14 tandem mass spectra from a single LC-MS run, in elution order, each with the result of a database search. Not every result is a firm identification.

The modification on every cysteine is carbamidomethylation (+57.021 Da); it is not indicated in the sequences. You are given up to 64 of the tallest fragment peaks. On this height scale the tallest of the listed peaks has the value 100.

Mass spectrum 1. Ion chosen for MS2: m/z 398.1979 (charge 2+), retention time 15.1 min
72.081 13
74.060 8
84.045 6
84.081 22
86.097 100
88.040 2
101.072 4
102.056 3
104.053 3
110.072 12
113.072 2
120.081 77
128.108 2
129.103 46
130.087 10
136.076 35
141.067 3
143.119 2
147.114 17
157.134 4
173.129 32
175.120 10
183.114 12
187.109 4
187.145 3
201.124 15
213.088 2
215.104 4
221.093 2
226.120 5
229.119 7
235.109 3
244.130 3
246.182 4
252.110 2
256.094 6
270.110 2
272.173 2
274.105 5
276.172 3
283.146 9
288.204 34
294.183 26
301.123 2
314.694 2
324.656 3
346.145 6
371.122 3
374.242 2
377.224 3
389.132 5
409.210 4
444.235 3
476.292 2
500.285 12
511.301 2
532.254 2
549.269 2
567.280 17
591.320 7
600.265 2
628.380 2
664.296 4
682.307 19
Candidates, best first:
1. LDGTDFK - probable
Bond coverage: 5 of 6
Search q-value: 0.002
Assigned peaks:
immonium L/I	86.10
immonium F	120.08
y1-H2O	129.10
y2	294.18
immonium K-NH3	84.08
y6	682.31
y1	147.11
y5	567.28
a2	201.12
y1-NH3	130.09
immonium T	74.06
b2	229.12
int(DGT-H2O)	256.09
int(DGT)	274.11
int(DGTD)	389.13
y6-H2O	664.30
y3	409.21
y2-H2O	276.17
immonium D	88.04
y5-H2O	549.27

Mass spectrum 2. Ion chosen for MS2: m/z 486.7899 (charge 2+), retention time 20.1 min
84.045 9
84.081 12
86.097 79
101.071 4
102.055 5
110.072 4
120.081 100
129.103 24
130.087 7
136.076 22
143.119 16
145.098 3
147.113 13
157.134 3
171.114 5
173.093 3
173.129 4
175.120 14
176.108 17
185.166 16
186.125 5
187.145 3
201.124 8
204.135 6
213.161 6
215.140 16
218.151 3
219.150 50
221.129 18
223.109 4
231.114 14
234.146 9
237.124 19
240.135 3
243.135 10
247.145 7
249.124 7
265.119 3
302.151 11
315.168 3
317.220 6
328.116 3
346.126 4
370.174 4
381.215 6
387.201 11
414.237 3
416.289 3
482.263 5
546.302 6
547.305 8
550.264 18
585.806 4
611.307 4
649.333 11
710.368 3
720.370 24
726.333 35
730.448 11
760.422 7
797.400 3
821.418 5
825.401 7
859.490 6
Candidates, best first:
1. IETNVVIGK - probable
Bond coverage: 6 of 8
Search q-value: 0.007
Assigned peaks:
immonium L/I	86.10
y1-H2O	129.10
a2	215.14
y1	147.11
immonium K-NH3	84.08
y7	730.45
b2	243.14
immonium E-H2O	84.05
y1-NH3	130.09
y2	204.14
y8	859.49
y3	317.22
immonium E	102.06
y2-H2O	186.13
int(TNV)	315.17
y4	416.29
int(TNVV)	414.24

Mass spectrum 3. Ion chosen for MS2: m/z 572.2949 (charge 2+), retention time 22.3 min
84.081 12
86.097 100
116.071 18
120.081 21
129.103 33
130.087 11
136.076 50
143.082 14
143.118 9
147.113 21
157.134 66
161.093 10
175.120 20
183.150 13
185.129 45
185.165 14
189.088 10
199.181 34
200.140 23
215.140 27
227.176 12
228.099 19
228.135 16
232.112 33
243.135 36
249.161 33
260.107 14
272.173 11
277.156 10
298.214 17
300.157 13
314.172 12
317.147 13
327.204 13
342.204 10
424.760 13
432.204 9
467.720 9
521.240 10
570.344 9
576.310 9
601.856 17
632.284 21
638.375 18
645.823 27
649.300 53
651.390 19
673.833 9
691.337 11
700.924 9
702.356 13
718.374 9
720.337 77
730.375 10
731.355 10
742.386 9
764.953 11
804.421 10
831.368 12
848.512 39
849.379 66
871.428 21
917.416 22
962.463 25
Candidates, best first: unidentified

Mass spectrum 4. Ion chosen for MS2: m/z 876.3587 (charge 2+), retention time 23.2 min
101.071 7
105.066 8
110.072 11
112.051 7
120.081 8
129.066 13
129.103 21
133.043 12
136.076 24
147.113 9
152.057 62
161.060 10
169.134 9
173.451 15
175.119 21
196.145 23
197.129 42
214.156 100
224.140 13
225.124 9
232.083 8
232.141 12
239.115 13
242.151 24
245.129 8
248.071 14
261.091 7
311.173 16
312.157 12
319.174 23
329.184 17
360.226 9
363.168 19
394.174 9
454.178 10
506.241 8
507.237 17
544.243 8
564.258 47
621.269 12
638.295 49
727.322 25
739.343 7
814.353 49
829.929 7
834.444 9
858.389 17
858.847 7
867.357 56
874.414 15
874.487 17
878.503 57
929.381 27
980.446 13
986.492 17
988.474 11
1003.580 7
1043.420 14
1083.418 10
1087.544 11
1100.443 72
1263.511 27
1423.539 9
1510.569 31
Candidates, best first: unknown

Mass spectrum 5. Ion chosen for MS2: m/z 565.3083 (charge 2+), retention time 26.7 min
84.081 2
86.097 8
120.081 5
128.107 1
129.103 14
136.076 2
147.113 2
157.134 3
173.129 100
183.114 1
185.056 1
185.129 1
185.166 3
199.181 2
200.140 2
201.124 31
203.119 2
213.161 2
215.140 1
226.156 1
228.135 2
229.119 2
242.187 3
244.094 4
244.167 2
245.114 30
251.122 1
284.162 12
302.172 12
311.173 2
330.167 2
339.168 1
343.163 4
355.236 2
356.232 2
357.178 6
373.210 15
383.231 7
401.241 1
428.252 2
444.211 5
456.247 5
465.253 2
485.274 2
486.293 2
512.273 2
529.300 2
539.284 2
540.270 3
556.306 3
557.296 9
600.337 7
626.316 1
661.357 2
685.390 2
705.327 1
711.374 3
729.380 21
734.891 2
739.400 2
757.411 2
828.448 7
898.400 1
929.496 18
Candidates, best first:
1. KLEGVTEPEK - possible
Assigned peaks:
y3	373.21
y1-H2O	129.10
immonium L/I	86.10
precursor-H2O²⁺	556.31
b2	242.19
b4	428.25
b7	757.41
b7-H2O	739.40
immonium K-NH3	84.08
y1	147.11

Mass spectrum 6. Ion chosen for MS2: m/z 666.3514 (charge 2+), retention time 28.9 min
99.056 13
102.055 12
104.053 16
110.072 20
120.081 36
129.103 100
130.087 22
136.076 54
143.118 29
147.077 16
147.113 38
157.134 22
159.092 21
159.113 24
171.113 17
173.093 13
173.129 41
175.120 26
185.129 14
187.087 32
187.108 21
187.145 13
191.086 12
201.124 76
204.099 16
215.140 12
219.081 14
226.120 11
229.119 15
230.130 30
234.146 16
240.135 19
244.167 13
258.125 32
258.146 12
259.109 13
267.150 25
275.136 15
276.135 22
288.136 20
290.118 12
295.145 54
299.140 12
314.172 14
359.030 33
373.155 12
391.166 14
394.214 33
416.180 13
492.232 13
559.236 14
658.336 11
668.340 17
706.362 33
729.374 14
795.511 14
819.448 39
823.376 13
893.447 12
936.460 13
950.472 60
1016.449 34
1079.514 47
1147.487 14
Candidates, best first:
1. KEDGSWVLNGVK - unlikely
Assigned peaks:
y1-H2O	129.10
y1	147.11
y1-NH3	130.09
immonium W	159.09
b2-H2O	240.14
immonium E	102.06
b2	258.15

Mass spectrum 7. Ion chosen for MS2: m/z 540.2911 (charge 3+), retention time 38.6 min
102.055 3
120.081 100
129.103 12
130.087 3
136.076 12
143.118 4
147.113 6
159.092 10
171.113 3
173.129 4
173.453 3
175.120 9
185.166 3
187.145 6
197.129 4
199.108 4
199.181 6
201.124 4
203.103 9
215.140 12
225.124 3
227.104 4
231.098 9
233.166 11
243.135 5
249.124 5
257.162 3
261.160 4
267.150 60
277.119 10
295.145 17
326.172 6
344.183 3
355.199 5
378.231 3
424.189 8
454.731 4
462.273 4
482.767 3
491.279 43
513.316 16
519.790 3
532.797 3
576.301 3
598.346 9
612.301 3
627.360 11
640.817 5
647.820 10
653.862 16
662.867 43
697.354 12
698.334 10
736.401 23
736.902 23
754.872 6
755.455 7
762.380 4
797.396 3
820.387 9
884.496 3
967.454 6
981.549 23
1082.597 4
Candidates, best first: unassigned

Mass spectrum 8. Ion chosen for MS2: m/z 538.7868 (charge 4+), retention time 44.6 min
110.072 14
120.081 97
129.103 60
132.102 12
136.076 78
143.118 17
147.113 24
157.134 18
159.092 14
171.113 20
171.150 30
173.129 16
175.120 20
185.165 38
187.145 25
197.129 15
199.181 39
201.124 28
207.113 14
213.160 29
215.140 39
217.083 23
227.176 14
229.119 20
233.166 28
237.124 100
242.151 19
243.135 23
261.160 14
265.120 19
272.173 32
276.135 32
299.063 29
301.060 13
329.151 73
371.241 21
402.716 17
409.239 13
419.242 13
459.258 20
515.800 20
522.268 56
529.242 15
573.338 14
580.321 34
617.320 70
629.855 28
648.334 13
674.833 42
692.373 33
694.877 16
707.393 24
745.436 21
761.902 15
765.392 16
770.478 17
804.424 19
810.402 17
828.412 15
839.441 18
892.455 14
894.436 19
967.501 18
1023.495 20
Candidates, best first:
1. FYPSASIQEIVLDNSKNVK - likely
Assigned peaks:
immonium F	120.08
immonium Y	136.08
y1-H2O	129.10
y11²⁺	629.86
y1	147.11
y8²⁺	459.26
b8	894.44
y7	804.42
y7²⁺	402.72

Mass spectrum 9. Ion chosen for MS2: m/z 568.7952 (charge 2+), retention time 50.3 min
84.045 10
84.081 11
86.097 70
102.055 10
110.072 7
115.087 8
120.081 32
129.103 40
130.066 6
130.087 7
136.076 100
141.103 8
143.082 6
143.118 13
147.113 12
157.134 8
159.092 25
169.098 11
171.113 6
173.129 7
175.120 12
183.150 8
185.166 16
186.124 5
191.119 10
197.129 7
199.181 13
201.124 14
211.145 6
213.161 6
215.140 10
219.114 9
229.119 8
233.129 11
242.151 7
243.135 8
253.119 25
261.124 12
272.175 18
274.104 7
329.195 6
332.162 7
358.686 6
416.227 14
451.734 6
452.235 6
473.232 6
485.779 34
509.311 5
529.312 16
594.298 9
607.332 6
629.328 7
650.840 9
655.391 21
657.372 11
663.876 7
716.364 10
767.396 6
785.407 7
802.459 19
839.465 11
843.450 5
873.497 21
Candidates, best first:
1. AAVATIEEVYA - possible
Assigned peaks:
immonium Y	136.08
immonium L/I	86.10
y2	253.12
immonium E	102.06
immonium E-H2O	84.05
a2	115.09
b3	242.15
b8	785.41
b2	143.08
b8-H2O	767.40
b6-H2O	509.31
Likely also present: YPAFGNLVPR (2+, m/z 567.31): y1 175.12, b2 261.12, b3 332.16, y6 655.39, y7 802.46, y8 873.50

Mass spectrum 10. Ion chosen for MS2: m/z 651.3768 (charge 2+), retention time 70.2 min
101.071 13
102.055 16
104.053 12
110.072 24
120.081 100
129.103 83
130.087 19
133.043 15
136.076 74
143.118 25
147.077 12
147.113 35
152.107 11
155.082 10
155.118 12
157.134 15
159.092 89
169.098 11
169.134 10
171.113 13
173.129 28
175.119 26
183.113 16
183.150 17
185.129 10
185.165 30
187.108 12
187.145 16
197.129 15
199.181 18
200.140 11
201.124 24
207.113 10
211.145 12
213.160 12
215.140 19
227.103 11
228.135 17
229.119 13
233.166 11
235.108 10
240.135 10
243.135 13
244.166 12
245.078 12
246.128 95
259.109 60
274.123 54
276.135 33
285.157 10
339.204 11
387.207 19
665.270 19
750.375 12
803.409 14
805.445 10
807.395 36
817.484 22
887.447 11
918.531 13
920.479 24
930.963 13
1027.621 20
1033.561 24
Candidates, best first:
1. LNGVLDFISPVK - likely
Assigned peaks:
immonium F	120.08
y1-H2O	129.10
y1	147.11
y1-NH3	130.09
b2	228.14
y8	918.53
a2	200.14
y7	805.45
b3	285.16

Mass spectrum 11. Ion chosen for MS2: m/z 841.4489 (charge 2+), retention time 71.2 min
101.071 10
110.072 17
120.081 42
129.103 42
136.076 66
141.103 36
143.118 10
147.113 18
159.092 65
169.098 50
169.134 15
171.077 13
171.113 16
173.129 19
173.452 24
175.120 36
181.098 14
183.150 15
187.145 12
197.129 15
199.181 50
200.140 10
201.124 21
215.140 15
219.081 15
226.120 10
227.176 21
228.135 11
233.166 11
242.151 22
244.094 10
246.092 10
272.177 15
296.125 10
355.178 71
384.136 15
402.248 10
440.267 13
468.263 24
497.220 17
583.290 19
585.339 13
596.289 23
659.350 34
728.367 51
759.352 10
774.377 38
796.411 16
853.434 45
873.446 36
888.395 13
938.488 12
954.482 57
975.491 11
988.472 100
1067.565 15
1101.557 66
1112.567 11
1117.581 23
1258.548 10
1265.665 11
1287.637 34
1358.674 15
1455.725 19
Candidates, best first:
1. LVPAWIEVDQENLR - probable
Bond coverage: 5 of 13
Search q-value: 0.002
Assigned peaks:
immonium W	159.09
y6	774.38
y7	873.45
y1	175.12
y5	659.35
y3	402.25
immonium Q	101.07

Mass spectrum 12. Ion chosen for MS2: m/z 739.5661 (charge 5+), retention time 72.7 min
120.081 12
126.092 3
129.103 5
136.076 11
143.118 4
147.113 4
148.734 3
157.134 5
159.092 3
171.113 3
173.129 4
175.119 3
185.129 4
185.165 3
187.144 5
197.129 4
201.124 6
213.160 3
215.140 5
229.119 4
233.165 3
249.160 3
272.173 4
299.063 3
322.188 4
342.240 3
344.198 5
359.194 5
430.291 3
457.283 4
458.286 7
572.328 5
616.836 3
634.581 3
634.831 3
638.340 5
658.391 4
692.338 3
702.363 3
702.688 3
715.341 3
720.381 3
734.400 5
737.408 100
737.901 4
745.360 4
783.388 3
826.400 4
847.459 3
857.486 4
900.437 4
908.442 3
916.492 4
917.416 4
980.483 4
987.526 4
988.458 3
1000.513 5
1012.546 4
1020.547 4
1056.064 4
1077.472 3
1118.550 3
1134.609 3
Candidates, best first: not identified

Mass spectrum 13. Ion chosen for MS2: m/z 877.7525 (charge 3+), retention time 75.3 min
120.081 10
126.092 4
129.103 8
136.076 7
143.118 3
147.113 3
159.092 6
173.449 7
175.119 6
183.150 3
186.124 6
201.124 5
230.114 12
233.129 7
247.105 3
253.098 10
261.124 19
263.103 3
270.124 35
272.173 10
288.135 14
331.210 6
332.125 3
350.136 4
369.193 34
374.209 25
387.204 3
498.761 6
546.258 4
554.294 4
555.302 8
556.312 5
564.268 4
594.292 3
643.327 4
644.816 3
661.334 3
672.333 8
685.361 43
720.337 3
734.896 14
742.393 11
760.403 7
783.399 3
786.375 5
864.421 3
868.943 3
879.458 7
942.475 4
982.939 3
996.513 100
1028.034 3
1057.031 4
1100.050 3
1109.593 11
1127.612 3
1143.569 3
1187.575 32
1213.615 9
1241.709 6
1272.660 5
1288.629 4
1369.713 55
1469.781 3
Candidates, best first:
1. GNSSSSEVFSDAAKIEGEIMSTGTVK - possible
Assigned peaks:
immonium F	120.08
y1-H2O	129.10
y18²⁺	942.48
y17²⁺	868.94
y1	147.11
y21²⁺	1100.05
y22²⁺	1143.57
Likely also present: WTVPYLPINPEDVGR (2+, m/z 878.46): y1 175.12, b2 288.14, y3 331.21, b3 387.20, y6 672.33, b6 760.40, y7 786.38, y9 996.51, y10 1109.59, y11 1272.66, y12 1369.71

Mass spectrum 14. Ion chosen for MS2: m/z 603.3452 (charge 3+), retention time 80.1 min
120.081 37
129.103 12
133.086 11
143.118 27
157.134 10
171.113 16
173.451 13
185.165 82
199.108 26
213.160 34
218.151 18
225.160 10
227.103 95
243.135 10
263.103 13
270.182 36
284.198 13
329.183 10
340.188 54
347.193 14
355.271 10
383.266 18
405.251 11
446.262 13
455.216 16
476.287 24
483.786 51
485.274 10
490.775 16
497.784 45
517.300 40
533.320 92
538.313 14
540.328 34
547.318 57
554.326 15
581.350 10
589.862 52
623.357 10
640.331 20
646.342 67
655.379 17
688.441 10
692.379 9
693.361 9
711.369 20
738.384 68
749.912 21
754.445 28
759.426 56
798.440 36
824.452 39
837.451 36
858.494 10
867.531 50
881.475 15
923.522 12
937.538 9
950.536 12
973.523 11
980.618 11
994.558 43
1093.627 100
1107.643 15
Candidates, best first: no reliable match

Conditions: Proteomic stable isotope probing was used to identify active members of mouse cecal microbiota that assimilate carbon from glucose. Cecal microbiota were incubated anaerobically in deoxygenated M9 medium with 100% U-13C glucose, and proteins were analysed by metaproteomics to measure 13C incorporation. The sample: organism: mouse cecal microbiota; treatment: 100% U-13C glucose labelling; medium: deoxygenated M9 medium with 0.3 g/L sodium thioglycolate; setting: anaerobic incubation. Enzyme: trypsin. Acquired on Orbitrap Fusion Lumos with HCD.